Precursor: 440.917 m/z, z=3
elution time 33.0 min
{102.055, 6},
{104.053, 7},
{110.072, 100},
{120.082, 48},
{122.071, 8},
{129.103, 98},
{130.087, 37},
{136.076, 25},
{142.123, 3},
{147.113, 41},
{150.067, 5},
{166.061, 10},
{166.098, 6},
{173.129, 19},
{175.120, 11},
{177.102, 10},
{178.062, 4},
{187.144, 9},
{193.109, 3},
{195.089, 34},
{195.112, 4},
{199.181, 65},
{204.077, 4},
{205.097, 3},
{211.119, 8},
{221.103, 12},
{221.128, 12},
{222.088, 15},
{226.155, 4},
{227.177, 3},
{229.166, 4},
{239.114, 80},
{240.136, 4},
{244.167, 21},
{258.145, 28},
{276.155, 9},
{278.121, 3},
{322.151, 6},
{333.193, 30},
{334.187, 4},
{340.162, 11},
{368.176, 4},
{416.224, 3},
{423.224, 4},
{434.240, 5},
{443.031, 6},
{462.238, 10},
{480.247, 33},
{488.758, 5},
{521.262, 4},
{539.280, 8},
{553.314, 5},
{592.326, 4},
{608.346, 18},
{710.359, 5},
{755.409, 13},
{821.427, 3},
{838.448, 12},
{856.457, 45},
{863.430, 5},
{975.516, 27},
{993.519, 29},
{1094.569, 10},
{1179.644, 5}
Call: LITHTFKGFEK, probability 99%
PTMs: none
Cleavages seen: 9 of 10
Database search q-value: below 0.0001
Source protein: NAD(P)-dependent alcohol dehydrogenase (adh, A0A0B7H1Q9)
Protein positions: 319-329
Precursor neutral mass: 1319.729 Da
Peak labels: 102.055: imm. E, 110.072: imm. H, 120.082: imm. F, 129.103: y1-H2O, 130.087: y1-NH3, 147.113: y1, 177.102: int. GF-CO, 199.181: a2, 205.097: int. GF, 211.119: int. TH-CO, 221.103: int. TH-H2O, 227.177: b2, 239.114: int. TH, 258.145: y2-H2O, 276.155: y2, 322.151: int. THT-H2O, 333.193: int. FKG, 340.162: int. THT, 423.224: y3, 434.240: int. TFKG, 462.238: y4-H2O, 480.247: y4, 539.280: y9-NH3++, 608.346: y5, 755.409: y6, 838.448: y7-H2O, 856.457: y7, 975.516: y8-H2O, 993.519: y8, 1094.569: y9

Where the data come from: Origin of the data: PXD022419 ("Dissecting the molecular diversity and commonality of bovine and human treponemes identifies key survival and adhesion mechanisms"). Recorded for this sample: material: cell pellet. The peptides result from digestion with trypsin. Tandem mass spectra were obtained on Q Exactive.